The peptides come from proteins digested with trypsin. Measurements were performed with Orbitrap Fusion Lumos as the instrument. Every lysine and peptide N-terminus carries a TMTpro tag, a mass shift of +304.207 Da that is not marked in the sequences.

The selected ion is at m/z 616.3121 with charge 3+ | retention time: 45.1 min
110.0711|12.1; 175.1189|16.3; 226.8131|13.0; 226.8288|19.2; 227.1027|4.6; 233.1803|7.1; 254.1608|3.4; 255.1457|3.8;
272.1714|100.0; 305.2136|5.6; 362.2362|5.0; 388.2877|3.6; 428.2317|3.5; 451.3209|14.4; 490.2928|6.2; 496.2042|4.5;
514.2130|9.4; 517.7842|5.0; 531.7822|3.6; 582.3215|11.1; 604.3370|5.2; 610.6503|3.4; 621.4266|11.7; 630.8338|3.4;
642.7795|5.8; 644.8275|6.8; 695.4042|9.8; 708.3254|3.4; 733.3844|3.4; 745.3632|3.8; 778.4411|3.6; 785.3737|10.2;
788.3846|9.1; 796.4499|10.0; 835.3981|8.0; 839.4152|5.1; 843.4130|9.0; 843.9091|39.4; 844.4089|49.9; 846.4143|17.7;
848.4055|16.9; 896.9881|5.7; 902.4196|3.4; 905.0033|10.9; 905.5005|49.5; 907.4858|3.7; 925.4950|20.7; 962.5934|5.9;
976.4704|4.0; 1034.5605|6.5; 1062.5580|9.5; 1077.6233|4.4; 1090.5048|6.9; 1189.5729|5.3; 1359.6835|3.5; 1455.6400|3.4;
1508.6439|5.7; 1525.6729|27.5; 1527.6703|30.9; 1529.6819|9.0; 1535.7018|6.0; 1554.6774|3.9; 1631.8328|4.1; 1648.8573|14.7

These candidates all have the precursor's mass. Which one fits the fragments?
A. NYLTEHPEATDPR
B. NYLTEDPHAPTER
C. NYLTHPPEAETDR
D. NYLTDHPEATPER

NYLTEHPEATDPR, labeled A. Number of matched b and y ions: 12 for A, 5 for B, 4 for C and 4 for D.

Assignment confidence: secure
Peak identities: 175.1189: y(1), 272.1714: y(2), 785.3737: y(7), 582.3215: b(2), 695.4042: b(3), 796.4499: b(4), 925.4950: b(5), 1062.5580: b(6), 531.7822: b(6)²⁺, 644.8275: b(8)²⁺, 1359.6835: b(9), 788.3846: b(11)²⁺, 254.1608: y(2)-H2O, 255.1457: y(2)-NH3, 778.4411: b(4)-H2O, 907.4858: b(5)-H2O, 1034.5605: a(6), 514.2130: internal-PEATD, 110.0711: Imm-H, 305.2136: whole tag